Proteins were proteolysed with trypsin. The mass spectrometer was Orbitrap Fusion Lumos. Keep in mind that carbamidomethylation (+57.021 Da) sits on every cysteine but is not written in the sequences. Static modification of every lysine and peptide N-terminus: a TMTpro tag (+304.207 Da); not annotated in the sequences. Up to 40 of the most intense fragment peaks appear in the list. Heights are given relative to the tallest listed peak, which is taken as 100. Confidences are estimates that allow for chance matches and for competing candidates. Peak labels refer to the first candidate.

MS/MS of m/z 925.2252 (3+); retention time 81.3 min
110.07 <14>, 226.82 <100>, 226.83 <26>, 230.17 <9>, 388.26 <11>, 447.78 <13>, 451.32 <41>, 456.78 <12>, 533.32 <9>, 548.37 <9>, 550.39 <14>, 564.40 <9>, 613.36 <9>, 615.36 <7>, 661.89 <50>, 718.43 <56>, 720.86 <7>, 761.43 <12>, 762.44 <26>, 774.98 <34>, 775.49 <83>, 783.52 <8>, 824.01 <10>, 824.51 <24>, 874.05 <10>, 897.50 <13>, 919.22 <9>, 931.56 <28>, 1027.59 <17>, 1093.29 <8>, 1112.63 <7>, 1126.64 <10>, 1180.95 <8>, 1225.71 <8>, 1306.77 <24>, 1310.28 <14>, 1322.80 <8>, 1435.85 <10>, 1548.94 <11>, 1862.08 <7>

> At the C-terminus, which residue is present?
Lysine, symbol K.

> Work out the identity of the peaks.
m/z 451.32: y(1)
m/z 550.39: y(2)
m/z 775.49: y(4)
m/z 388.26: y(4)^2
m/z 456.78: y(5)^2
m/z 1027.59: y(6)
m/z 1126.64: y(7)
m/z 1225.71: y(8)
m/z 613.36: y(8)^2
m/z 1322.80: b(6)
m/z 661.89: b(6)^2
m/z 1435.85: b(7)
m/z 718.43: b(7)^2
m/z 1548.94: b(8)
m/z 774.98: b(8)^2
m/z 824.51: b(9)^2
m/z 874.05: b(10)^2
m/z 1862.08: b(11)
m/z 931.56: b(11)^2
m/z 1112.63: b(14)^2
m/z 919.22: precursor-18^3
m/z 110.07: imm. H

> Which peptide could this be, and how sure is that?
KLDELDLIVVDHPQVK (99%)